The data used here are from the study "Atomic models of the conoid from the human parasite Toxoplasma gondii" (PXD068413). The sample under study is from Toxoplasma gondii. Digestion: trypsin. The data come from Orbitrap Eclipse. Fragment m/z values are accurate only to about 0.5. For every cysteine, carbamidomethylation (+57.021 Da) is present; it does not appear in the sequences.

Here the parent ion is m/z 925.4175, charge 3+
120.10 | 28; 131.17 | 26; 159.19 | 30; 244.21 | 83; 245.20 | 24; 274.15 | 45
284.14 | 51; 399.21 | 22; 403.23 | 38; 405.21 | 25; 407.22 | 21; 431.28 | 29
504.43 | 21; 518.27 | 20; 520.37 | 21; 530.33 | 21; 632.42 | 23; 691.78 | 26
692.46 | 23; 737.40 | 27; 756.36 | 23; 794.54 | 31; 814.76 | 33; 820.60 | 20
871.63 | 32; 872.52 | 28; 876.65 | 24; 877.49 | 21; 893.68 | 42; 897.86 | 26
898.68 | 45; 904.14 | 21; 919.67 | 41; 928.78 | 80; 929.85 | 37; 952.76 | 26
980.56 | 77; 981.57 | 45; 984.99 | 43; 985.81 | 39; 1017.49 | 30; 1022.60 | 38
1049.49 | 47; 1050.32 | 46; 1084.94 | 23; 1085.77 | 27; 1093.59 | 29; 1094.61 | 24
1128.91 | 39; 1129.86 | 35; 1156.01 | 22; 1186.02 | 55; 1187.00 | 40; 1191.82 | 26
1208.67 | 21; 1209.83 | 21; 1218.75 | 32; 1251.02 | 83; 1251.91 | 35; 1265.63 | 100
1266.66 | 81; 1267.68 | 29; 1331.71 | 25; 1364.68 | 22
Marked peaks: y3 +MEK (407.22) | y4 +I (520.37) | y7 +DEE (893.68) | y8 +E (1022.60) | y9 +A (1093.59) | y10 +D (1208.67) | y11 +G (1265.63) | y12 +V (1364.68) | y13^2 +F (756.36) | y16^2 +PAD (897.86) | b4 (399.21) | b7 +PLQ (737.40) | b8 +G (794.54) | b9 +W (980.56) | b12^2 or y5-NH3 (632.42) | precursor-H2O^3 (919.67) | F immonium (120.10) | W immonium (159.19) | b9+i (981.57) | y9+i (1094.61) | y11+i (1266.66)
Leading candidate: GGHFPLQGWPADFVGDAEDEEIMEK
Match probability: 99%
Chemical formula: C124H176N30O41S
Intensity explained: 34%
Bond coverage: 13 of 24
Species: Toxoplasma gondii
Measured neutral mass: 2773.231 Da
Residues the ladder does not order: G1-F4, P5-Q7, P10-D12, D19-E21, M23-K25